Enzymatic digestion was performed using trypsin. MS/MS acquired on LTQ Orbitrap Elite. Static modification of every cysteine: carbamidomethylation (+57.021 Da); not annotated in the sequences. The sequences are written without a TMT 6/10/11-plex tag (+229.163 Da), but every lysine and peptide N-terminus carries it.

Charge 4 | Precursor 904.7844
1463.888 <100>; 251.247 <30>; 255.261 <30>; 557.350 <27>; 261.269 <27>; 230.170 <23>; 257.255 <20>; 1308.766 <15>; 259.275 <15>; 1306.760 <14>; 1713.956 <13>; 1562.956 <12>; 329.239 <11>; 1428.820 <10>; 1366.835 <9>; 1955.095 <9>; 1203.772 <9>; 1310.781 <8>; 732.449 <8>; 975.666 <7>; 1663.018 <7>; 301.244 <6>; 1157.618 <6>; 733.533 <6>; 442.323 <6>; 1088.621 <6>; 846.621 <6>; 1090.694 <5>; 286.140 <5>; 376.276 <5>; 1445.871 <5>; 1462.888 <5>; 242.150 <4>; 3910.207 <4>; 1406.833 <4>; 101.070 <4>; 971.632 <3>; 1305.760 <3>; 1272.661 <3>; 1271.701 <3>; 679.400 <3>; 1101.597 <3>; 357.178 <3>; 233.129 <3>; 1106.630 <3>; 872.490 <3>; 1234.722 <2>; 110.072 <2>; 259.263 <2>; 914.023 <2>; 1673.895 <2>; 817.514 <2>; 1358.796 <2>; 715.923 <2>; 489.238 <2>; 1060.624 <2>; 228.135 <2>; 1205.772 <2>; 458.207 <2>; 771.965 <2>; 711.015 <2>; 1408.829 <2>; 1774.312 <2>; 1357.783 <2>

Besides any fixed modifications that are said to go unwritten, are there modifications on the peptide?
Yes - deamidation on N3.

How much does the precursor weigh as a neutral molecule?
Taking the proton mass 1.00728 off the m/z and then multiplying by 4 gives 3615.108 Da.

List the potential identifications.
VIN[Deamidated]GKPSMAAIGDLQVVPYLDELKK 99%

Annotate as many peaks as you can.
Imm-Q at 101.070; internal-QV at 228.135; intact tag at 230.170; internal-LQ at 242.150; internal-IN[Deamidated]G at 286.140; a1 at 301.244; b1 at 329.239; internal-DLQ at 357.178; y1 at 376.276; b2 at 442.323; internal-PSMAA at 458.207; internal-PYLD at 489.238; b3 at 557.350; b9^2 at 679.400; y8^2 at 732.449; y2 at 733.533; y3 at 846.621; b14^2 at 914.023; b5 at 971.632; y4 at 975.666; y5 at 1090.694; y6 at 1203.772; b9 at 1357.783; b9 isotope at 1358.796; y7 at 1366.835; b10 at 1428.820; y8-18 at 1445.871; y8 at 1463.888; y9 at 1562.956; b13 at 1713.956; b15 at 1955.095